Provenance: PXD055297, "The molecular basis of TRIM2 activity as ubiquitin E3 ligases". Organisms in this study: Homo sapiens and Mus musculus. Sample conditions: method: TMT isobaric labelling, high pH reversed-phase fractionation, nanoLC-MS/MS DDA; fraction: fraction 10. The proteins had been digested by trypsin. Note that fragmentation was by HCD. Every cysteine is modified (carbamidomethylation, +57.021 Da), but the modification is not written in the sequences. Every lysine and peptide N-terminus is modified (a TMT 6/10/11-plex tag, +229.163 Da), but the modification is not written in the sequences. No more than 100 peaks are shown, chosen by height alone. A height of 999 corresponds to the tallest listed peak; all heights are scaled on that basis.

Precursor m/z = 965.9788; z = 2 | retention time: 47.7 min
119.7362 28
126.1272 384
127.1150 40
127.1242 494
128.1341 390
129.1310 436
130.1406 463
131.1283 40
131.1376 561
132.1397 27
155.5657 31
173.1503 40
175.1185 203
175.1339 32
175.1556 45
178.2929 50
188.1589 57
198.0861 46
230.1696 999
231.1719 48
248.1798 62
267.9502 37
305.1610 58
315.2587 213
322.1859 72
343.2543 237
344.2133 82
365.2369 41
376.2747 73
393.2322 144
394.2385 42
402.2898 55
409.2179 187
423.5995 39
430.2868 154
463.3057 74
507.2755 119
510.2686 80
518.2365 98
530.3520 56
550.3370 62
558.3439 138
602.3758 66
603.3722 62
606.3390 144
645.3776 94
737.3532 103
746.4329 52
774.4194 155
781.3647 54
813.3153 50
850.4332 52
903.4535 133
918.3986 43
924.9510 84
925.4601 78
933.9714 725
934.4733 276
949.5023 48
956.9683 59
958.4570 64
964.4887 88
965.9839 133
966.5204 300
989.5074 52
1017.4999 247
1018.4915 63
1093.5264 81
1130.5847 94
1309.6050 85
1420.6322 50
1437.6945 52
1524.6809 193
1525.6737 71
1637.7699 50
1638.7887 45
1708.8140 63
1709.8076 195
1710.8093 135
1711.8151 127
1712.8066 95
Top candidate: LSQSEENISGM(ox)TSFR
Probability: 0.90
Modifications: oxidation on M11
Explained intensity: 69%
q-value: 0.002
Peaks accounted for:
  230.1696 whole tag
  933.9714 prec-CH4SO++
  131.1376 tag reporter
  127.1242 tag reporter
  130.1406 tag reporter
  129.1310 tag reporter
  128.1341 tag reporter
  126.1272 tag reporter
  934.4733 prec-CH4SO++ M+1
  1017.4999 b7
  343.2543 b1
  315.2587 a1
  175.1185 y1
  1524.6809 y14-CH4SO
  409.2179 y3
  774.4194 b5
  430.2868 b2
  558.3439 b3
  903.4535 b6
  737.3532 y7-CH4SO
  1130.5847 b8
  645.3776 b4
  964.4887 y9-CH4SO
  1309.6050 y12-CH4SO
  1093.5264 y10-CH4SO
  510.2686 y4
  322.1859 y2
  1525.6737 y14-CH4SO M+1
  956.9683 prec-H2O++
  305.1610 y2-NH3
  530.3520 a3
  402.2898 a2
  989.5074 a7
  231.1719 whole tag M+1
  132.1397 tag reporter M+1